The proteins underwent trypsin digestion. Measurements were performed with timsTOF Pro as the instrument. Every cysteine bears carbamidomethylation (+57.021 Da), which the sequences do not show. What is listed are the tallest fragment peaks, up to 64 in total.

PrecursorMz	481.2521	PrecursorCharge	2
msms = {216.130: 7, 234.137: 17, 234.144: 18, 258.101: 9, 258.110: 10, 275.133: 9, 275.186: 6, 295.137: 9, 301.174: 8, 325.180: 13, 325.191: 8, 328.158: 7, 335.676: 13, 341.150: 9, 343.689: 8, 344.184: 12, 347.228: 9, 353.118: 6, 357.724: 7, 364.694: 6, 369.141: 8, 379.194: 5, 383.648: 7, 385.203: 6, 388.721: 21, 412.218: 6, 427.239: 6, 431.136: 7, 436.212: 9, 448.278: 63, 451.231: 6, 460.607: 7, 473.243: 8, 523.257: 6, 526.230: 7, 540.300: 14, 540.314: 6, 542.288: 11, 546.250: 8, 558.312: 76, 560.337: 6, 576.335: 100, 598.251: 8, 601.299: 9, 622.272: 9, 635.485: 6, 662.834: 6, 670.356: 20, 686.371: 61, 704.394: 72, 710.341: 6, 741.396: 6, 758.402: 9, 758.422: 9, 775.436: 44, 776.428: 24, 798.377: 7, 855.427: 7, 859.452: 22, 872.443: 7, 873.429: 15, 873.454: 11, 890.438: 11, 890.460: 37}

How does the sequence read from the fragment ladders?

With m/z 481.2521 and charge 2+, the precursor has a neutral mass of 960.490 Da.

With water plus a proton (19.018) as the starting point, the y ladder from the C-terminus reads:
y2 234.144: +215.126 = tentatively K + S, order unknown
y3 347.228: +113.084 = L/I
y4 448.278: +101.050 = T
y5 576.335: +128.057 = Q
y6 704.394: +128.059 = Q
y7 775.436: +71.042 = A
y8 890.460: +115.024 = D
Between the last y ion and the whole peptide (MH+): 71.04 = A

Sequence with mass gaps: ADAQQTL[215.126]. I and L are not distinguished.

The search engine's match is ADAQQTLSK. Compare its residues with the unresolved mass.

SK accounts for the 215.126 gap (calc. 215.127).
Calculated mass 960.488 Da; observed 960.490 Da.

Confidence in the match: 0.99
Labelled peaks: y(2) 234.144, y(3) 347.228, y(4) 448.278, y(5) 576.335, y(6) 704.394, y(7) 775.436, y(8) 890.460, b(3) 258.110, y(2)-H2O 216.130, y(6)-H2O++ 343.689, y(6)-NH3++ 344.184, y(7)-NH3 758.402, y(8)-H2O 872.443, y(8)-NH3 873.429, b(4)-NH3 369.141, b(6)-NH3 598.251, b(7)-H2O 710.341, b(8)-NH3 798.377